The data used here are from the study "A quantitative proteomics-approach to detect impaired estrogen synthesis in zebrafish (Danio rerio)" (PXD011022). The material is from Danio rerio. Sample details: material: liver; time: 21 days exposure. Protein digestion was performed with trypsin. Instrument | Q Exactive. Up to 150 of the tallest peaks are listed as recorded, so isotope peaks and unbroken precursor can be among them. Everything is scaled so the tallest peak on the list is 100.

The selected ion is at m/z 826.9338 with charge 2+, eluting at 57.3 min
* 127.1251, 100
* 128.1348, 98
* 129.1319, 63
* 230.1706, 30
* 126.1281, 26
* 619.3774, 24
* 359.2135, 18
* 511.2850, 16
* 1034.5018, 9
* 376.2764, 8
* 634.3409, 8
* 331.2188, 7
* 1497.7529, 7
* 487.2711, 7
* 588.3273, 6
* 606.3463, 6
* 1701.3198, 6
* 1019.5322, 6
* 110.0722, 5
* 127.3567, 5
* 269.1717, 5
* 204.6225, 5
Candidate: [TMT6plex]-EQFLDGDGWK[TMT6plex] [confident, 99%]
Modified residues: a TMT 6/10/11-plex tag on the N-terminus and a TMT 6/10/11-plex tag on K10
Formula: C70[13C]8H115N15[15N]2O22
Precursor mass error: -4.9 ppm
Intensity explained: 88%
Bonds covered: 5 of 9
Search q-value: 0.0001
From protein: Calreticulin (calr3a, Q6PE26)
Location: 25-34
Protein's organism: Danio rerio
Precursor neutral mass: 1651.853 Da
Residues the ladder does not order: L4-D7, G8-W9
Marked peaks: 127.1251 reporter | 128.1348 reporter | 129.1319 reporter | 230.1706 whole tag | 126.1281 reporter | 619.3774 y(3) | 359.2135 b(1) | 1034.5018 b(7) | 376.2764 y(1) | 634.3409 b(3) | 331.2188 a(1) | 487.2711 b(2) | 606.3463 a(3) | 1019.5322 y(7)